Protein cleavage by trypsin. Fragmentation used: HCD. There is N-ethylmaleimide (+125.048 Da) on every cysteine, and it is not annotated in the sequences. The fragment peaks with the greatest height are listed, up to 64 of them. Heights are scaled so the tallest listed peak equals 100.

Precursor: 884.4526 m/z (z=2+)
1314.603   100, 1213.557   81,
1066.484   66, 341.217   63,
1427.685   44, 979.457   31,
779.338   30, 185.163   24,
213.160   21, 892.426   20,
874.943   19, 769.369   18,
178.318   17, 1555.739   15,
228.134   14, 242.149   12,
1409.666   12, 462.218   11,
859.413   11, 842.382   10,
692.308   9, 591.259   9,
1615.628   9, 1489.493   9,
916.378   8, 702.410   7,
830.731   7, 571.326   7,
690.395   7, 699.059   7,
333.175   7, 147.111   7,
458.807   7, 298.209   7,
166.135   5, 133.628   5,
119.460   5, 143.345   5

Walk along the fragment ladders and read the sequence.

Charge 2+ and m/z 884.4526 put the neutral mass of the precursor at 1766.891 Da.

Stepping through the y ions from the C-terminus, beginning from water plus a proton (19.018):
y1 147.111: +128.093 = K
y? 333.175: +186.064 = perhaps W, or A + D, or E + G (order unknown)
y? 462.218: +129.043 = E
y? 591.259: +129.041 = E
y? 692.308: +101.049 = T
y? 779.338: +87.030 = S
y? 892.426: +113.088 = L/I
y? 979.457: +87.031 = S
y? 1066.484: +87.027 = S
y? 1213.557: +147.073 = F
y? 1314.603: +101.046 = T
y? 1427.685: +113.082 = L/I
y? 1555.739: +128.054 = Q
The last y ion falls 212.16 short of MH+, which corresponds to perhaps L/I + V (order unknown)

b ions: N-terminus first, starting mass one proton (1.007):
b2 213.160: +212.153 = perhaps L/I + V (order unknown)
b3 341.217: +128.057 = Q
b? 702.410: +361.193 = a gap that this step does not resolve

The steps fix (212.153 Da)QLTFSSLSTEE(186.064 Da)K, where a mass stands for residues that they leave open. Any L could be I.

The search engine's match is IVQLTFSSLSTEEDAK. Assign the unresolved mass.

IV accounts for the 212.153 gap (calc. 212.152).
DA accounts for the 186.064 gap (calc. 186.064).
The peptide's calculated mass is 1766.894 Da.

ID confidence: secure, 99%
Peak labels:
y1	147.11
a2	185.16
b2	213.16
int(VQ)	228.13
int(QL)	242.15
y3	333.18
b3	341.22
y4	462.22
y5	591.26
y6	692.31
b6	702.41
y14-H2O^2	769.37
y7	779.34
y8	892.43
y9	979.46
y10	1066.48
y11	1213.56
y12	1314.60
y13-H2O	1409.67
y13	1427.69
y14	1555.74